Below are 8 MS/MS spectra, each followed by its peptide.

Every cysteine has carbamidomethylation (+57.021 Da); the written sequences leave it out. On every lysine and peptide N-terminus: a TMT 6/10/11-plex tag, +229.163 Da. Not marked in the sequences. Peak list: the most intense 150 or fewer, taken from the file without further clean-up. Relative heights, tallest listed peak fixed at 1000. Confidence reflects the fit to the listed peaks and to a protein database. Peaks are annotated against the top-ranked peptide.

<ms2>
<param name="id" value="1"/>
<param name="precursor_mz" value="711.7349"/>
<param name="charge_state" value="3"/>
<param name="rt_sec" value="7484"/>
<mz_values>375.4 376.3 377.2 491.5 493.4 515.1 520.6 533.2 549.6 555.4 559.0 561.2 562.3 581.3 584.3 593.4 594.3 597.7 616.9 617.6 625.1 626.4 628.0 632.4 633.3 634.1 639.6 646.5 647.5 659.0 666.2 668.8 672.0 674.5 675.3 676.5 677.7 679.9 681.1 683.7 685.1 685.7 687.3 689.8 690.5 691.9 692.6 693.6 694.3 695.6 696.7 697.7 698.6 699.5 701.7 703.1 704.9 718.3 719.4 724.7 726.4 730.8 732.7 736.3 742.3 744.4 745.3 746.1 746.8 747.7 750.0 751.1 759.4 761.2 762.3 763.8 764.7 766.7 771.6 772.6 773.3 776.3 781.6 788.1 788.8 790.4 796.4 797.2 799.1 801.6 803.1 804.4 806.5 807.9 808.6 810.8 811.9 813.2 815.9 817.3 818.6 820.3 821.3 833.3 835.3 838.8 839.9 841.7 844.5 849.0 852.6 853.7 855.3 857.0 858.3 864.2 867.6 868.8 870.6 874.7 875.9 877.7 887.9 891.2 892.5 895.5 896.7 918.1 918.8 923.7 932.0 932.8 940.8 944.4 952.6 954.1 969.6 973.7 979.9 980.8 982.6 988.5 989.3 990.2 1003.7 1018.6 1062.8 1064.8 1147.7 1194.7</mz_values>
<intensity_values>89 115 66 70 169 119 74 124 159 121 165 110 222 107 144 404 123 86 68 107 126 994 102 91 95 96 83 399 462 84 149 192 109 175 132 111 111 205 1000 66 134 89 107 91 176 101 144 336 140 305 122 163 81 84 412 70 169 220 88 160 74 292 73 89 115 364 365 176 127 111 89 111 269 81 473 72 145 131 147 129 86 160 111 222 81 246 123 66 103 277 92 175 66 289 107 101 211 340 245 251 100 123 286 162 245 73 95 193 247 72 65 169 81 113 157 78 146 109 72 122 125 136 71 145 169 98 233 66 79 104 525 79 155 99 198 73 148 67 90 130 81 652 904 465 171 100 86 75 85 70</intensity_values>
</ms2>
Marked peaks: b_3 (533.2); y_7++ (559.0); y_8++ (632.4); y_5 (646.5); b_9++ (744.4); b_6 (870.6); b_11++ (874.7); b_12++ (932.0); y_6 (1003.7)
Best match: GFVYSSFLKPYNPR
Certainty: 0.90
Chemical formula: C97[13C]8H155N21[15N]2O24 | Monoisotopic mass: 2132.1824 Da | Error: +0.2 ppm | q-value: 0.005

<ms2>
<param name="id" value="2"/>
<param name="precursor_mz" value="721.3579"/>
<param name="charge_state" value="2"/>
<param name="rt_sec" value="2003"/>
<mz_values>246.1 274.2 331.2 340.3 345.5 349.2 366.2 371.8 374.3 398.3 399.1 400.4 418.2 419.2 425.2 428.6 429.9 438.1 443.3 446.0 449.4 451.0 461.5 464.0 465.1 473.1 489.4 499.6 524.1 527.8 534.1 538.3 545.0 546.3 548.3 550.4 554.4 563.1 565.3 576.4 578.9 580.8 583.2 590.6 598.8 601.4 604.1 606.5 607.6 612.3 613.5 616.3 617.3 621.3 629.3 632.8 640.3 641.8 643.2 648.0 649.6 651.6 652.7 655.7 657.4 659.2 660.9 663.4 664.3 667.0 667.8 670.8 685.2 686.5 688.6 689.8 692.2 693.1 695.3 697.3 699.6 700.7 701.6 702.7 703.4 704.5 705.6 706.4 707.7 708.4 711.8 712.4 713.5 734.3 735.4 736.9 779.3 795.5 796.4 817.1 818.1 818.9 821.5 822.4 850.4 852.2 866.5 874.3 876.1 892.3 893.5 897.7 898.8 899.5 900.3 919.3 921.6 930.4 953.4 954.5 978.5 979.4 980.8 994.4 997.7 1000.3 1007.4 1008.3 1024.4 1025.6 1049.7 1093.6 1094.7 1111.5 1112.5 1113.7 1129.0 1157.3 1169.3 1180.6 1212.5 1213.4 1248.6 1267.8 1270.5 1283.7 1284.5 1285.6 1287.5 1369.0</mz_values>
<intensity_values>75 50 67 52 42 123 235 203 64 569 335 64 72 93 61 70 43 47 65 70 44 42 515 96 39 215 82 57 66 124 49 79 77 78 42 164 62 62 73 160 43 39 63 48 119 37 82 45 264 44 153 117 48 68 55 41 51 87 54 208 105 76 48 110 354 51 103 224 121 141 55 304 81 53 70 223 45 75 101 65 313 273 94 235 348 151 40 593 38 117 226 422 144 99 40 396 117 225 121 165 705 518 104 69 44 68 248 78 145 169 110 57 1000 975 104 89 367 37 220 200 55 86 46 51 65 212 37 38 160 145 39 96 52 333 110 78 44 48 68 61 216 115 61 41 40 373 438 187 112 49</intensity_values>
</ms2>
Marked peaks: y_3 (349.2); b_2-H2O (400.4); b_2 (418.2); a_3 (461.5); b_3 (489.4); a_4 (548.3); y_5 (550.4); b_4 (576.4); y_6 (621.3); b_5 (663.4); b_5 iso1 (664.3); y_7 (708.4); p-H2O++ (712.4); b_6 (734.3); b_6 iso1 (735.4); y_8 (779.3); b_7 (821.5); b_7 iso1 (822.4); y_9 (866.5); b_8 (892.3); b_8 iso1 (893.5); y_10 (953.4); b_9 (979.4); y_11-NH3 (1007.4); y_11 (1024.4); b_10 (1093.6); b_10 iso1 (1094.7); y_12 (1111.5); y_12 iso1 (1112.5); b_11 (1180.6)
Best match: TSASSASASNSSR
Certainty: 0.99
Chemical formula: C52[13C]4H97N18[15N]O25 | Monoisotopic mass: 1440.7008 Da | Error: +0.3 ppm | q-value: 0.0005

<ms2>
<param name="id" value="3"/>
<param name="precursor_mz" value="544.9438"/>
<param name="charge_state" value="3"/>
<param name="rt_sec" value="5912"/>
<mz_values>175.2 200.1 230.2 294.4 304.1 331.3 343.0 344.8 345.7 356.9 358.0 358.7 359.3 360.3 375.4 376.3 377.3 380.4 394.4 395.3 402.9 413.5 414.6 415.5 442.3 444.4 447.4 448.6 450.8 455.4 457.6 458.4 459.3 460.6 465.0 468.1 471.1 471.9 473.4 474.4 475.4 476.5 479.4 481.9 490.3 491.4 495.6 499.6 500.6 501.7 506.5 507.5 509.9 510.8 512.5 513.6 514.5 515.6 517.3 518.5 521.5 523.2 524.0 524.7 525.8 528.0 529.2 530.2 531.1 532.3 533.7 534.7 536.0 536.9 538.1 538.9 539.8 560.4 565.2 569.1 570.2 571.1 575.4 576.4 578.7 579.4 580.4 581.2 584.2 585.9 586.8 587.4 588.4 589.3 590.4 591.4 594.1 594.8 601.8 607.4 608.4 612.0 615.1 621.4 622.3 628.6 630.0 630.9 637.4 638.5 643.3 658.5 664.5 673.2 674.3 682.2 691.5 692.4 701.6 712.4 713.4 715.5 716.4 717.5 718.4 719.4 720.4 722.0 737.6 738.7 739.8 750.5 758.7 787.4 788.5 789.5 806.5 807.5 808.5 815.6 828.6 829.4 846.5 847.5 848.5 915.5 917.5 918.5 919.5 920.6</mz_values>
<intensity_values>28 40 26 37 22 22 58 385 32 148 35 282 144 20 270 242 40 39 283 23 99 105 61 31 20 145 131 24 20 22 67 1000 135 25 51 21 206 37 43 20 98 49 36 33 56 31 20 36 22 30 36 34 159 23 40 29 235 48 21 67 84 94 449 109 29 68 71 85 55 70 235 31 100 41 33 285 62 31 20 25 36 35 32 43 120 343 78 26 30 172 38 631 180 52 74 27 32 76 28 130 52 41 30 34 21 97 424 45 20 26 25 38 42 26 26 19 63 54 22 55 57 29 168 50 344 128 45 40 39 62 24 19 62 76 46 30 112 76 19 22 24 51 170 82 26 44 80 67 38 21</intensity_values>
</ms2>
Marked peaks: y_1 (175.2); b_3++ (358.7); y_3 (375.4); b_4++ (394.4); b_5++ (458.4); b_6++ (524.0); b_2 (579.4); b_2 iso1 (580.4); y_5 (587.4); y_5 iso1 (588.4); b_8++ (630.0); b_3 (716.4); b_3 iso1 (717.5); y_6 (718.4); y_6 iso1 (719.4); y_7 (846.5); y_7 iso1 (847.5); b_5 (915.5); y_8 (917.5)
Best match: WYHAQMPDSLR
Certainty: 0.99
Chemical formula: C71[13C]4H110N19[15N]O19S | Monoisotopic mass: 1631.8081 Da | Error: +0.9 ppm | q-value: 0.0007

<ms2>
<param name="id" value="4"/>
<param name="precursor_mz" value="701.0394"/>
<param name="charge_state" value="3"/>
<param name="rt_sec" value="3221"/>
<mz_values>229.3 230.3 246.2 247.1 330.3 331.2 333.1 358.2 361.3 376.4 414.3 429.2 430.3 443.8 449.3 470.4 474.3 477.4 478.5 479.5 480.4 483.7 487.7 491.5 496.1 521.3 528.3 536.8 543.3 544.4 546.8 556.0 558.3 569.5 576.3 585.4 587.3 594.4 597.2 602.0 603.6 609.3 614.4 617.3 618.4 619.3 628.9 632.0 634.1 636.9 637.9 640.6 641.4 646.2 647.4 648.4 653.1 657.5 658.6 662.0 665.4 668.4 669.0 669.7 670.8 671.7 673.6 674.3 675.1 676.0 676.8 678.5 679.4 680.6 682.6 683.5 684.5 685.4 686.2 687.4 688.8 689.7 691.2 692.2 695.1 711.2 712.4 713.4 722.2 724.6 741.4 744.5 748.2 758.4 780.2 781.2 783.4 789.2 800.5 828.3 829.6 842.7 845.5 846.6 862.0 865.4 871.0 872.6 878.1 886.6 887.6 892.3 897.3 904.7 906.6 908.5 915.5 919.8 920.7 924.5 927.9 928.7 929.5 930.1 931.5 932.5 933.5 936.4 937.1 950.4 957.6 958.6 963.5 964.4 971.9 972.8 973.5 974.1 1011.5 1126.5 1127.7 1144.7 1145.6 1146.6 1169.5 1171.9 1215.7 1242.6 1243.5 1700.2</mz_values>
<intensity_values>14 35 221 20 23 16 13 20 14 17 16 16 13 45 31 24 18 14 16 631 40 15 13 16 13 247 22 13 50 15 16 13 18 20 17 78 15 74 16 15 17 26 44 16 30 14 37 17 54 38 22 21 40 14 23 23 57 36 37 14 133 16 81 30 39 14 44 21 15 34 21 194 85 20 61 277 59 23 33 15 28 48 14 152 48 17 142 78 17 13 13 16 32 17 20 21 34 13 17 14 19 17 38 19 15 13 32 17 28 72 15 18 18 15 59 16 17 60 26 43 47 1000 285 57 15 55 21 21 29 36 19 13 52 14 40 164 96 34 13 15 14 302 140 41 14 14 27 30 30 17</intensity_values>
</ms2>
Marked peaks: y_2 (246.2); a_2 (330.3); y_7++ (479.5); b_4 (543.3); b_4 iso1 (544.4); y_9++ (585.4); b_5 (614.4); y_10++ (628.9); b_6-H2O or b_14-H2O++ (683.5); y_12-H2O++ or b_14++ (692.2); y_14++ (780.2); b_8 (845.5); b_8 iso1 (846.6); b_15++ (871.0); y_6 (886.6); y_6 iso1 (887.6); b_16++ (928.7); b_9 (932.5); b_9 iso1 (933.5); b_11 (1144.7); b_11 iso1 (1145.6); b_12 (1215.7)
Best match: GAANASGSSPDAPAKDAR
Certainty: 0.99
Chemical formula: C81[13C]8H147N25[15N]2O31 | Monoisotopic mass: 2100.0965 Da | Error: -0.1 ppm | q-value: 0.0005

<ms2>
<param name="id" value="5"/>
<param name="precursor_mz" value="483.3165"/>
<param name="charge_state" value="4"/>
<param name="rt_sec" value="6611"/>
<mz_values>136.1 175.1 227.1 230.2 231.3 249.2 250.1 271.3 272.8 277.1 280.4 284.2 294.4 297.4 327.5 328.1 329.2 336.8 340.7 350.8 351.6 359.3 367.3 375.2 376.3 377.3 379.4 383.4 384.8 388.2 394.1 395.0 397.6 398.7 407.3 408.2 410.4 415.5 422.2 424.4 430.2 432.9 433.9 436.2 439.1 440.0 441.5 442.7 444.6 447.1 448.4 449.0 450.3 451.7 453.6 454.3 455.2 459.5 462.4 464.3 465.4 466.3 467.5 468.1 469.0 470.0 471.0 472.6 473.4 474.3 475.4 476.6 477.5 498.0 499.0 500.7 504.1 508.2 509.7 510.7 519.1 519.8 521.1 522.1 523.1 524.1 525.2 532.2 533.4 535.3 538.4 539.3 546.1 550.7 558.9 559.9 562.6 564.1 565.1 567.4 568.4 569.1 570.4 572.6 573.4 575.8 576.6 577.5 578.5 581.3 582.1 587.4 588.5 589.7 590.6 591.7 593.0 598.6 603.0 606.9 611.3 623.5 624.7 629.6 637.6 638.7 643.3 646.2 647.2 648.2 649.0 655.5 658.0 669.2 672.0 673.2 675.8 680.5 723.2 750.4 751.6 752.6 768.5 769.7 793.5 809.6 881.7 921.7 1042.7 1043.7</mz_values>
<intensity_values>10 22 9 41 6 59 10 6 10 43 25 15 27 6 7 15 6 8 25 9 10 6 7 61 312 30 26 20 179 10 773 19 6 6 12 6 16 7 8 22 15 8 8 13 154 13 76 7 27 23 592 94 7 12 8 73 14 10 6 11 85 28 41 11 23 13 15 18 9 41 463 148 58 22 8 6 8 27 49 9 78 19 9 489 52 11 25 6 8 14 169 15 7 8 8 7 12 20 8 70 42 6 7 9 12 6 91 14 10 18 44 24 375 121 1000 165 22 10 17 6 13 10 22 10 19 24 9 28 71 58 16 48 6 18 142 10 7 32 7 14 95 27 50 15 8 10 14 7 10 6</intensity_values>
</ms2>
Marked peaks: y_1 (376.3); y_1 iso1 (377.3); b_6+++ (394.1); b_7+++ (448.4); y_9+++ (449.0); b_4++ (465.4); y_2 (475.4); b_5++ (522.1); b_1 (587.4); y_3 (588.5); y_3 iso1 (589.7); b_6++ (590.6); b_7++ (672.0); y_4 (751.6); y_4 iso1 (752.6)
Best match: KQTLLHYLVK
Certainty: 0.98
Chemical formula: C83[13C]12H159N18[15N]3O20 | Monoisotopic mass: 1929.2384 Da | Error: -0.8 ppm | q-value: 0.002

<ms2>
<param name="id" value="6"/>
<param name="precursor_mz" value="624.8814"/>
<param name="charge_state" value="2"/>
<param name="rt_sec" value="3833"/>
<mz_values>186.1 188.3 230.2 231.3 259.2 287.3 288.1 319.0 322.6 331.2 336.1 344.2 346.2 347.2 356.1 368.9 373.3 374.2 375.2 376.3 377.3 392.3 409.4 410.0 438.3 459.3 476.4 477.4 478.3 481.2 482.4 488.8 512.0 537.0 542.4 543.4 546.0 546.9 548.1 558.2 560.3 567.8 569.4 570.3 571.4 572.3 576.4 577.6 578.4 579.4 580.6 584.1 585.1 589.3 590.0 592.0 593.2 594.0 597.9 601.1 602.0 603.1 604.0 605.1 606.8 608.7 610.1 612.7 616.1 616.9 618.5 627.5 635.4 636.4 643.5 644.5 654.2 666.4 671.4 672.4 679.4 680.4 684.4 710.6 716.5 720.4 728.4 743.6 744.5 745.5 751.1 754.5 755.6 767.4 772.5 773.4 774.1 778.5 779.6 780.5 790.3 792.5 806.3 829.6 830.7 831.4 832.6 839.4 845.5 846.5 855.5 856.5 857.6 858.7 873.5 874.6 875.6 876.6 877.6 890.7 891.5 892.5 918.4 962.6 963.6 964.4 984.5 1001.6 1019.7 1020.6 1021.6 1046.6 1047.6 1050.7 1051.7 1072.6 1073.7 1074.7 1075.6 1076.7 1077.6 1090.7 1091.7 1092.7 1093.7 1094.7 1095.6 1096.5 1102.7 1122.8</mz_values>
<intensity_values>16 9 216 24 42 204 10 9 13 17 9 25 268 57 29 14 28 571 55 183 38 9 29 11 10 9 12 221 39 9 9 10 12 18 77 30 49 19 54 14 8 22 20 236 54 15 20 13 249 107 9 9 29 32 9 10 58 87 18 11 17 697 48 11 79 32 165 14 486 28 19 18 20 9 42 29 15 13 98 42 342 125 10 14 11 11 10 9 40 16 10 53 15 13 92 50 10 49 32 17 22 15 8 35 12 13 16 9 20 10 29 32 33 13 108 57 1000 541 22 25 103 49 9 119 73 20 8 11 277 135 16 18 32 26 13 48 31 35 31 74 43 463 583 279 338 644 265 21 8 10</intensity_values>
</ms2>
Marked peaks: a_1 (259.2); b_1 (287.3); a_2 (346.2); b_2-H2O (356.1); b_2 (374.2); b_2 iso1 (375.2); y_1 (376.3); y_1 iso1 (377.3); y_2 (477.4); y_2 iso1 (478.3); a_4 (542.4); b_4 (570.3); b_4 iso1 (571.4); y_3 (578.4); y_3 iso1 (579.4); p-H2O++ (616.1); a_5 (643.5); b_5 (671.4); b_5 iso1 (672.4); y_4 (679.4); y_4 iso1 (680.4); a_6 (744.5); b_6-H2O (754.5); b_6-H2O iso1 (755.6); b_6 (772.5); b_6 iso1 (773.4); y_5 (778.5); a_7 (845.5); b_7-H2O (855.5); y_6-H2O (857.6); y_6-H2O iso1 (858.7); b_7 (873.5); b_7 iso1 (874.6); y_6 (875.6); y_6 iso1 (876.6); y_7 (962.6); y_7 iso1 (963.6)
Best match: GSPVTTTK
Certainty: 0.99
Chemical formula: C49[13C]8H99N11[15N]2O17 | Monoisotopic mass: 1247.7491 Da | Error: -0.7 ppm | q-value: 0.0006

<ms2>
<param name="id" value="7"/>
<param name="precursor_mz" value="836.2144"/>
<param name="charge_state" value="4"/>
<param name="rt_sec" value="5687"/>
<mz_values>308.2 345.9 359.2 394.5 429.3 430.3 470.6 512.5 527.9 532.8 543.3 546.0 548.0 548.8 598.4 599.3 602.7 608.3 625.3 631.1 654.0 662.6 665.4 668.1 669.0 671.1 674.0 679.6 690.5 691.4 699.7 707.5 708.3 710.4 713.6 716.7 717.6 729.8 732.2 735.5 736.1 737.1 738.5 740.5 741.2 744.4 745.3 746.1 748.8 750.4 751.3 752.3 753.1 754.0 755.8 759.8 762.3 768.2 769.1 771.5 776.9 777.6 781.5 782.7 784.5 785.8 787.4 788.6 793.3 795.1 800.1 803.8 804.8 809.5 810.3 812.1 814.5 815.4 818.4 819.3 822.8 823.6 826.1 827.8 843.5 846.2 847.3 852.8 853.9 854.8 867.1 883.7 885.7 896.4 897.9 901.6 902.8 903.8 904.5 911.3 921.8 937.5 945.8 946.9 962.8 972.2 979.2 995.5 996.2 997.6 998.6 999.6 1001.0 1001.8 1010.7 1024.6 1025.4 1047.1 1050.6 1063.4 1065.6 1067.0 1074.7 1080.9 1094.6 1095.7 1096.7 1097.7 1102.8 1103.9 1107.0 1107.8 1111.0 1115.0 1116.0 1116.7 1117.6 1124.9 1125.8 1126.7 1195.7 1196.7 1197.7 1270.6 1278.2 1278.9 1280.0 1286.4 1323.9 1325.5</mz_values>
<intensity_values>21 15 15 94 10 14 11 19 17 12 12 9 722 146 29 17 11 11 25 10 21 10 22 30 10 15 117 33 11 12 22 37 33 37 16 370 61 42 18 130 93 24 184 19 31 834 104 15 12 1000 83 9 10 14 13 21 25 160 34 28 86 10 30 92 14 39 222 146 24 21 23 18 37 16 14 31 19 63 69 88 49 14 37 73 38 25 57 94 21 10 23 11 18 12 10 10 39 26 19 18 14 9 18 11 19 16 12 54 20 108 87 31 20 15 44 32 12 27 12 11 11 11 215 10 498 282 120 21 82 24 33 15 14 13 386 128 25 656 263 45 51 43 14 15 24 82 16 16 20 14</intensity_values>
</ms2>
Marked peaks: y_7++ (394.5); y_10++ (548.0); b_15+++ (674.0); b_16+++ (716.7); b_17+++ (750.4); b_10++ (768.2); b_18+++ (782.7); y_7 (787.4); y_7 iso1 (788.6); y_9 (997.6); y_9 iso1 (998.6); y_10 (1094.6); y_10 iso1 (1095.7); b_17++ (1124.9); y_11 (1195.7); y_11 iso1 (1196.7)
Best match: VSKPSQLQAHTPASQQTPPLPPYASPR
Certainty: 0.99
Chemical formula: C144[13C]8H243N39[15N]2O43 | Monoisotopic mass: 3340.8298 Da | Error: -0.4 ppm | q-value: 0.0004

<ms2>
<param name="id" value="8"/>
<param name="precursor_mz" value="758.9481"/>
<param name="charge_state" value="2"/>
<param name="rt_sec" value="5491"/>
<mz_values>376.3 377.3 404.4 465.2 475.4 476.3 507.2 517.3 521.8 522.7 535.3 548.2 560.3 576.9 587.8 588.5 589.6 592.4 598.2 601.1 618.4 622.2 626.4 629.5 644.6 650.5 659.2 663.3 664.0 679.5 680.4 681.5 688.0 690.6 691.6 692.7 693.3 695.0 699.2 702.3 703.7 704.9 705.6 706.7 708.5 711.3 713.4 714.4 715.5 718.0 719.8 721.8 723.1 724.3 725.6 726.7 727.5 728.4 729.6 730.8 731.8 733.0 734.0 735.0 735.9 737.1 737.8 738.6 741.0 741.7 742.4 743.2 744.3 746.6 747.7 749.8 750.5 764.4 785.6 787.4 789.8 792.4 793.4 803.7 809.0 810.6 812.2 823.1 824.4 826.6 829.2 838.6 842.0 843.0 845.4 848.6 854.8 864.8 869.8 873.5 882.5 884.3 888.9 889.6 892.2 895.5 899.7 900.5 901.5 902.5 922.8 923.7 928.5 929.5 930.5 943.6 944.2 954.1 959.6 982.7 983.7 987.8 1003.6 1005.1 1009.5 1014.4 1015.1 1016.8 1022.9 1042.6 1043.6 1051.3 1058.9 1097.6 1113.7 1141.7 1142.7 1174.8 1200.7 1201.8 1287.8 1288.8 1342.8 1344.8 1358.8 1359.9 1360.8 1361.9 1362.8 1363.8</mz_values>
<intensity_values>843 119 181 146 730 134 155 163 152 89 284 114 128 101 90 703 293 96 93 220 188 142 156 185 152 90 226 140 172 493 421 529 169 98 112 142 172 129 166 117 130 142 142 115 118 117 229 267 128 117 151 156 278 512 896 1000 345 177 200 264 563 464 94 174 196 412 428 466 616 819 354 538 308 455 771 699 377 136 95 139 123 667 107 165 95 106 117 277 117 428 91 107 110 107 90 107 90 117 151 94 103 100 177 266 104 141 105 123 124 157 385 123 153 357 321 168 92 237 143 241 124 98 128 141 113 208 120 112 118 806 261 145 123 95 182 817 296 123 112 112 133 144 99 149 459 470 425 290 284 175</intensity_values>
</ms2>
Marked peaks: y_1 or a_2 (376.3); y_2 (475.4); y_2 iso1 (476.3); b_3-H2O (517.3); b_3 (535.3); y_3 (588.5); y_3 iso1 (589.6); b_5 (679.5); y_4-NH3 (708.5); y_4 (725.6); p-H2O++ (749.8); b_6 (792.4); b_6 iso1 (793.4); y_5 (838.6); b_7 (929.5); y_7 (982.7); y_7 iso1 (983.7); b_8 (1042.6); b_8 iso1 (1043.6); y_8 (1113.7); b_9 (1141.7); b_9 iso1 (1142.7); y_9 (1200.7)
Best match: SSMSGLHLVK
Certainty: 0.99
Chemical formula: C61[13C]8H119N15[15N]2O18S | Monoisotopic mass: 1515.8849 Da | Error: -2.1 ppm | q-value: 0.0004

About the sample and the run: The biological material was derived from Homo sapiens. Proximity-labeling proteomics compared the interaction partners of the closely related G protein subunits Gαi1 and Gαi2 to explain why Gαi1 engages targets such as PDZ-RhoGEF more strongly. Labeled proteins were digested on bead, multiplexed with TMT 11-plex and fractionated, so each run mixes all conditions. On-bead tryptic digestion of proximity-labeled proteins, TMT 11-plex labeling, high-pH reversed-phase fractionation into eight fractions; nanoLC C18 50 cm, Orbitrap Fusion with multinotch SPS-MS3 quantitation. Digested with trypsin. The instrument was Orbitrap Fusion, and the fragmentation method was CID. The fragment scans are low resolution (about ±0.5 m/z).